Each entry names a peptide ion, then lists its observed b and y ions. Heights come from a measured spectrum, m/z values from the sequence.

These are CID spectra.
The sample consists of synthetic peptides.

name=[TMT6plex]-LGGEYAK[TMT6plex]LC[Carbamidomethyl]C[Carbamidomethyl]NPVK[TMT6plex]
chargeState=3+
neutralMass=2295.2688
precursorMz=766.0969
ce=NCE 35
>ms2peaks
(343.25, 8%) = b1
(343.72, 2%) = y4++
(376.28, 31%) = y1
(400.28, 3%) = b2
(457.30, 3%) = b3
(475.34, 4%) = y2
(503.75, 1%) = y6++
(560.30, 1%) = y7++
(572.40, 45%) = y3
(586.34, 12%) = b4
(589.35, 37%) = b7++
(645.89, 18%) = b8++
(686.44, 11%) = y4
(725.91, 25%) = b9++
(738.93, 15%) = y8++
(749.40, 11%) = b5
(774.44, 1%) = y9++
(805.93, 13%) = b10++
(820.44, 6%) = b6
(846.47, 11%) = y5
(855.98, 24%) = y10++
(862.95, 100%) = b11++
(911.47, 15%) = b12++
(920.50, 3%) = y11++
(949.01, 9%) = y12++
(961.01, 33%) = b13++
(977.52, 50%) = y13++
(1006.50, 15%) = y6
(1119.59, 9%) = y7
(1177.70, 2%) = b7
(1290.78, 3%) = b8
(1450.81, 1%) = b9
(1724.89, 2%) = b11
END

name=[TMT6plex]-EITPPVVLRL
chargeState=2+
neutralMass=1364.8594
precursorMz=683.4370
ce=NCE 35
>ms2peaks
(288.20, 4%) = y2
(348.74, 1%) = y6++
(359.21, 33%) = b1
(397.27, 1%) = y7++
(401.29, 5%) = y3
(472.30, 33%) = b2
(500.36, 3%) = y4
(504.33, 7%) = y9++
(573.34, 46%) = b3
(599.42, 6%) = y5
(617.89, 100%) = b9++
(670.40, 8%) = b4
(696.48, 7%) = y6
(767.45, 6%) = b5
(793.53, 56%) = y7
(866.52, 31%) = b6
(894.58, 49%) = y8
(965.59, 21%) = b7
(1007.66, 27%) = y9
(1078.67, 5%) = b8
(1234.77, 1%) = b9
END

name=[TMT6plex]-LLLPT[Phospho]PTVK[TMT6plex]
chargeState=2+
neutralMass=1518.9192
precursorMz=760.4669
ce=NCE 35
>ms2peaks
(343.25, 7%) = b1
(376.28, 12%) = y1
(456.34, 25%) = b2
(475.34, 5%) = y2
(569.42, 68%) = b3
(666.48, 8%) = b4
(673.44, 100%) = y4
(847.49, 5%) = b5
(854.46, 12%) = y5
(951.51, 26%) = y6
(1064.60, 3%) = y7
(1144.66, 2%) = b8
(1177.68, 3%) = y8
END

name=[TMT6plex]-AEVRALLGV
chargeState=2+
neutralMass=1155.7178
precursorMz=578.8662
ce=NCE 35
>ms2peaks
(288.19, 1%) = y3
(301.21, 4%) = b1
(343.21, 7%) = b4++
(364.24, 1%) = y7++
(378.73, 2%) = b5++
(428.77, 2%) = y8++
(430.25, 24%) = b2
(435.27, 10%) = b6++
(491.82, 15%) = b7++
(520.33, 14%) = b8++
(529.32, 100%) = b3
(628.41, 3%) = y6
(685.42, 1%) = b4
(727.48, 33%) = y7
(856.53, 7%) = y8
(869.54, 2%) = b6
(982.62, 3%) = b7
END

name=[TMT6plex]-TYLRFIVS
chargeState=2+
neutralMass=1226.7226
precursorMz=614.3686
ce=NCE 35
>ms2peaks
(205.12, 2%) = y2
(331.22, 4%) = b1
(382.24, 24%) = b4++
(449.26, 1%) = y7++
(455.77, 15%) = b5++
(465.27, 1%) = y4
(494.28, 7%) = b2
(512.31, 60%) = b6++
(561.85, 100%) = b7++
(607.37, 5%) = b3
(621.37, 1%) = y5
(734.46, 5%) = y6
(763.47, 2%) = b4
(897.52, 11%) = y7
(910.53, 1%) = b5
(1023.62, 8%) = b6
END

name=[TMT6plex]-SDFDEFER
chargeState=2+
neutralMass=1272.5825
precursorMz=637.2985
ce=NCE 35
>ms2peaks
(304.16, 1%) = y2
(317.20, 3%) = b1
(432.23, 39%) = b2
(451.23, 26%) = y3
(579.30, 7%) = b3
(580.27, 81%) = y4
(694.32, 100%) = b4
(695.30, 16%) = y5
(823.37, 41%) = b5
(842.37, 39%) = y6
(957.39, 5%) = y7
(970.44, 16%) = b6
(1099.48, 29%) = b7
END

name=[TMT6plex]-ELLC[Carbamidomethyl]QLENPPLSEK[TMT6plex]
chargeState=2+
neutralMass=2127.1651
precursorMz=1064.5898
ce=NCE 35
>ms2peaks
(359.21, 4%) = b1
(376.28, 7%) = y1
(472.30, 8%) = b2
(505.32, 4%) = y2
(585.38, 11%) = b3
(592.35, 7%) = y3
(705.43, 2%) = y4
(745.41, 8%) = b4
(802.49, 15%) = y5
(873.47, 15%) = b5
(899.54, 100%) = y6
(986.55, 23%) = b6
(1013.58, 27%) = y7
(1115.60, 33%) = b7
(1142.63, 11%) = y8
(1229.64, 68%) = b8
(1255.71, 9%) = y9
(1326.69, 3%) = b9
(1383.77, 4%) = y10
(1536.83, 3%) = b11
(1543.80, 8%) = y11
(1623.86, 1%) = b12
(1656.88, 2%) = y12
(1752.90, 4%) = b13
(1769.97, 3%) = y13
END

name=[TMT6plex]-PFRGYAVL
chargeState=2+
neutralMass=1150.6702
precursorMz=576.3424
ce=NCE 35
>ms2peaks
(231.17, 6%) = y2
(302.21, 1%) = y3
(344.21, 5%) = b4++
(425.74, 12%) = b5++
(461.26, 84%) = b6++
(474.29, 7%) = b2
(510.80, 100%) = b7++
(522.29, 2%) = y5
(630.39, 5%) = b3
(678.39, 3%) = y6
(687.41, 1%) = b4
(825.46, 3%) = y7
(850.48, 5%) = b5
(921.51, 30%) = b6
(1020.58, 9%) = b7
END

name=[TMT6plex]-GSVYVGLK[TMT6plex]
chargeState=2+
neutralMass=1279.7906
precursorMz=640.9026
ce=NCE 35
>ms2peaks
(287.19, 9%) = b1
(374.22, 32%) = b2
(376.28, 41%) = y1
(454.29, 3%) = y6++
(473.29, 67%) = b3
(489.36, 18%) = y2
(497.81, 4%) = y7++
(546.38, 100%) = y3
(636.36, 5%) = b4
(645.45, 17%) = y4
(735.42, 49%) = b5
(792.45, 28%) = b6
(808.51, 59%) = y5
(905.53, 28%) = b7
(907.58, 18%) = y6
(994.61, 13%) = y7
END

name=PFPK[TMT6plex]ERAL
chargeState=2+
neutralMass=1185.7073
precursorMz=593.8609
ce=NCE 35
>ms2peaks
(245.13, 13%) = b2
(342.18, 2%) = b3
(350.22, 2%) = b4++
(414.74, 3%) = b5++
(423.27, 5%) = y5++
(471.80, 26%) = y6++
(488.28, 6%) = y4
(492.80, 9%) = b6++
(528.31, 100%) = b7++
(545.33, 11%) = y7++
(699.44, 3%) = b4
(828.48, 4%) = b5
(845.54, 9%) = y5
(942.59, 5%) = y6
(1055.62, 2%) = b7
END

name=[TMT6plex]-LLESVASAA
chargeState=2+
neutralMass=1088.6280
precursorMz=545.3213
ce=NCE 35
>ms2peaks
(248.12, 20%) = y3
(319.16, 13%) = y4
(456.34, 100%) = b2
(505.26, 13%) = y6
(771.48, 20%) = b5
(842.52, 27%) = b6
(929.55, 27%) = b7
END

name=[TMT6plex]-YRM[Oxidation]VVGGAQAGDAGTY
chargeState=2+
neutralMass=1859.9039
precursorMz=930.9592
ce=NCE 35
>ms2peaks
(725.87, 100%) = b12++
(761.39, 9%) = b13++
(789.90, 13%) = b14++
(840.42, 17%) = b15++
(894.51, 9%) = b5
END